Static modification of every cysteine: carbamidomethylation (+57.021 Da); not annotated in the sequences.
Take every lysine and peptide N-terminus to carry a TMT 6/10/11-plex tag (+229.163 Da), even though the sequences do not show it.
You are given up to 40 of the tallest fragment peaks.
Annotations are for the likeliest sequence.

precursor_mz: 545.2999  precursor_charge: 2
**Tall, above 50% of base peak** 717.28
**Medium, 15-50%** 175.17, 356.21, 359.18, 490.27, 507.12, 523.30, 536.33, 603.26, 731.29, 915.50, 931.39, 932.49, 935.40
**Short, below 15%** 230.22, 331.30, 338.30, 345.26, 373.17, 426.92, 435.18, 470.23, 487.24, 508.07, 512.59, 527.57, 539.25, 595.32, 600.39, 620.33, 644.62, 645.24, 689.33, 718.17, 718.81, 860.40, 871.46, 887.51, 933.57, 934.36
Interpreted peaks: 175.17 is y1 | 331.30 is a1 | 356.21 is y3-NH3 | 359.18 is b1 | 373.17 is y3 | 470.23 is y4-NH3 | 487.24 is y4 | 490.27 is b2 | 536.33 is prec-H2O++ | 600.39 is y5 | 603.26 is b3 | 689.33 is a4 | 717.28 is b4 | 718.17 is b4 iso1 | 731.29 is y6 | 887.51 is a6 | 915.50 is b6
Assignment: EMLNPTR
Confidence: 99%
Mods: only the fixed ones
Precursor mass error: +0.1 ppm
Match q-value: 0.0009
Protein match: Lamin-B receptor (PAPYR_8642, A0ABQ8UCN0)
Order not shown by the fragments: P5-T6

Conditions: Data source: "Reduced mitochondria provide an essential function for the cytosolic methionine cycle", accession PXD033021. Species sampled: Paratrimastix pyriformis. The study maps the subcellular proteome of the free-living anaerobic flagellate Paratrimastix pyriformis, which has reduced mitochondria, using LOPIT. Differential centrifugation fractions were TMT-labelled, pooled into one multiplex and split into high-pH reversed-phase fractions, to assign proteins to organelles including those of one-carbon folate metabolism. Experimental condition: material: cells; tmt channels: differential centrifugation subcellular fractions (LOPIT). Proteins were subjected to digestion with trypsin. The fragmentation method was CID, and the measurements were made on Orbitrap Fusion. MS2 resolution: low (0.5 m/z tolerance).